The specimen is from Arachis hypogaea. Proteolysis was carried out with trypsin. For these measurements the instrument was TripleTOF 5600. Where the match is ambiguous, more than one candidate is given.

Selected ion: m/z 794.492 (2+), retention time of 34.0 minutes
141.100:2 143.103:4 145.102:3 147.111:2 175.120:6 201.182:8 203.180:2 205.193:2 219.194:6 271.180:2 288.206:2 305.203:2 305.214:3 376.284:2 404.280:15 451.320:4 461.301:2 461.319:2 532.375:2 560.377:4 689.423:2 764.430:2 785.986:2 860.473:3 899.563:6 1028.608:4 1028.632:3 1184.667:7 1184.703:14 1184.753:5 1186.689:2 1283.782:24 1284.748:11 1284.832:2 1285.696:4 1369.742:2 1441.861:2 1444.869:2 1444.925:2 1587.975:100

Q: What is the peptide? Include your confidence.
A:
- (+304.21)-VGVEGNLITIIR - 99%

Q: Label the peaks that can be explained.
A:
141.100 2 ?
143.103 4 ?
145.102 3 ?
147.111 2 ?
175.120 6 y1
201.182 8 ?
203.180 2 ?
205.193 2 ?
219.194 6 ?
271.180 2 y2-NH3
288.206 2 y2
305.203 2 ?
305.214 3 whole tag
376.284 2 a1
404.280 15 b1
451.320 4 ?
461.301 2 b2
461.319 2 ?
532.375 2 a3
560.377 4 b3
689.423 2 b4
764.430 2 ?
785.986 2 precursor-NH3^2
860.473 3 b6
899.563 6 y8
1028.608 4 y9
1028.632 3 ?
1184.667 7 ?
1184.703 14 y11
1184.753 5 ?
1186.689 2 ?
1283.782 24 ?
1284.748 11 ?
1284.832 2 ?
1285.696 4 ?
1369.742 2 ?
1441.861 2 ?
1444.869 2 ?
1444.925 2 ?
1587.975 100 precursor

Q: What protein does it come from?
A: SMP-30/Gluconolactonase/LRE-like region domain-containing protein (Ahy_B09g096037, A0A444XHY4), residues 178 to 189.

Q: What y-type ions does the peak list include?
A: y1, y2, y8, y9 and y11.

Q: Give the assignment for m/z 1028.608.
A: The annotation at m/z 1028.608 is y9, which stands for the last 9 residues (EGNLITIIR), charge 1+.